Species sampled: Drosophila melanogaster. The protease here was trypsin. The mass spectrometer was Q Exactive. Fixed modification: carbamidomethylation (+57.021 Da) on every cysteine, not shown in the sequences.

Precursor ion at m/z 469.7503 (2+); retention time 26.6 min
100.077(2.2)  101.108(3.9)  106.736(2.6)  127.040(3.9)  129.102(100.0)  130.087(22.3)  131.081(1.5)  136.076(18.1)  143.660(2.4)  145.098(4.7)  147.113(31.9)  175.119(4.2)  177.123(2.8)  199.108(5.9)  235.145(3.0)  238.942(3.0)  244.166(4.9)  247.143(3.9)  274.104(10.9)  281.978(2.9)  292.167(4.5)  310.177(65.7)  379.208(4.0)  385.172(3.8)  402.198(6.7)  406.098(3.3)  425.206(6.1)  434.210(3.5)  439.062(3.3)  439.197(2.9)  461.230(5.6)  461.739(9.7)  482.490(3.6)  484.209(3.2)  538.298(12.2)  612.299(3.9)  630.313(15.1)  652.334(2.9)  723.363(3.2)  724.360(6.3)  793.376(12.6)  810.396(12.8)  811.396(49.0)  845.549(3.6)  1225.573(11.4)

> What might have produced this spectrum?
KSADLNYK [near certain]

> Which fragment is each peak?
101.108 a(1) | 129.102 y(1)-H2O | 130.087 y(1)-NH3 | 136.076 Y immonium | 147.113 y(1) | 199.108 b(2)-NH3 | 274.104 internal SAD | 292.167 y(2)-H2O | 310.177 y(2) | 385.172 b(4)-NH3 | 402.198 b(4) | 461.230 p-NH3(2+) | 612.299 b(6)-NH3 | 652.334 y(5) | 723.363 y(6) | 793.376 y(7)-NH3 | 810.396 y(7)

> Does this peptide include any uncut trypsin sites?
Cleavage was missed after K1, for a total of 1.

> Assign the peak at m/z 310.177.
The peak at m/z 310.177 is the ion y(2), which here means the last 2 residues (YK), charge 1+.